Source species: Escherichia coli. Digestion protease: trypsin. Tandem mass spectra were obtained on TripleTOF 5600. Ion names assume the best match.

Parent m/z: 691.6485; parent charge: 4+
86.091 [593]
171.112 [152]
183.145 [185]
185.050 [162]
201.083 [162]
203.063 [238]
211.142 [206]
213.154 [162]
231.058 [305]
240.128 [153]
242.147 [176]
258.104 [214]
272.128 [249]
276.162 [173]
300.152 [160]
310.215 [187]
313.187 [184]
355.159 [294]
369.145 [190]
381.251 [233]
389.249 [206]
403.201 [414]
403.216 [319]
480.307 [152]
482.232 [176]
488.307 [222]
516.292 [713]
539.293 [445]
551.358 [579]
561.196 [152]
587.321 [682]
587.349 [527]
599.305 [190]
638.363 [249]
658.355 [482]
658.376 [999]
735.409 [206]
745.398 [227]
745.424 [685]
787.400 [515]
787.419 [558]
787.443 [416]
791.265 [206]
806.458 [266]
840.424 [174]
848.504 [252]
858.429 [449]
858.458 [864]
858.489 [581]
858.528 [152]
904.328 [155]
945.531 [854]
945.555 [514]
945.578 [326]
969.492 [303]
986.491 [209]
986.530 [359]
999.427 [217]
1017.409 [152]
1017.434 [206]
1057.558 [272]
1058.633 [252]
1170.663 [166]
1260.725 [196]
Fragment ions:
  171.11 b2
  242.15 b3
  488.31 y4
  551.36 b6
  745.40 y6
  858.49 y7
  945.53 y8
  1260.73 y11
Candidate: AVAPLVPAADALVLDSTTLSIEQVIEK
P(correct): 90%
Molecular formula: C124H211N29O41
Monoisotopic mass: 2762.5317 Da
Mass error: +12.0 ppm
Cleavages seen: 8 of 26
Protein match: Cytidylate kinase (cmk, P0A6I2)
Measured neutral mass: 2762.565 Da
Residues the ladder does not order: A1-V2, P4-V6, P7-S16, T17-L19, E22-Q23, V24-K27